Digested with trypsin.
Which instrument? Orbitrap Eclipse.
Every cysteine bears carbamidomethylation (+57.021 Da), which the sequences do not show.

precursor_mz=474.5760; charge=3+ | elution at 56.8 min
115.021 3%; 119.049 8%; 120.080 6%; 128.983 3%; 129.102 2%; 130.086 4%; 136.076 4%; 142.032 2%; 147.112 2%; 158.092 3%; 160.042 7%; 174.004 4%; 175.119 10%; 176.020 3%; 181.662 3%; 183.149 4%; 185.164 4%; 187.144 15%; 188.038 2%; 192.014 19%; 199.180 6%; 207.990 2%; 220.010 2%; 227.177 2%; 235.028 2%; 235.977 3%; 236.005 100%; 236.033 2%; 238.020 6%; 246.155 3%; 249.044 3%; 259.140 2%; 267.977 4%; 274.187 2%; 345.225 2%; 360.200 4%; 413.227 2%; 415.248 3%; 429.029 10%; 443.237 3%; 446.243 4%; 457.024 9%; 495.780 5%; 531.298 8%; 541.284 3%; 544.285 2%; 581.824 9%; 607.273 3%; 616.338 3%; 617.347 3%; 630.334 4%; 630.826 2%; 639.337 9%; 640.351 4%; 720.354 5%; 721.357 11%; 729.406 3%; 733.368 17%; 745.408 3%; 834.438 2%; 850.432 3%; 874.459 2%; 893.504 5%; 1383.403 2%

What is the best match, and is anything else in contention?
GSDTAVIRFDNAR
Estimated confidence: almost certain, 99%

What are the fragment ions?
120.080 -> F immonium; 158.092 -> y1-NH3; 175.119 -> y1; 246.155 -> y2; 360.200 -> y3; 446.243 -> y7^2; 495.780 -> y8^2; 531.298 -> y9^2; 581.824 -> y10^2; 630.334 -> y11-H2O^2; 630.826 -> y11-NH3^2; 639.337 -> y11^2; 874.459 -> y7-NH3

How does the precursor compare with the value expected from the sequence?
The theoretical m/z is 474.5759, which gives an error of +0.2 ppm.

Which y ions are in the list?
y1, y2, y3, y7, y8, y9, y10 and y11.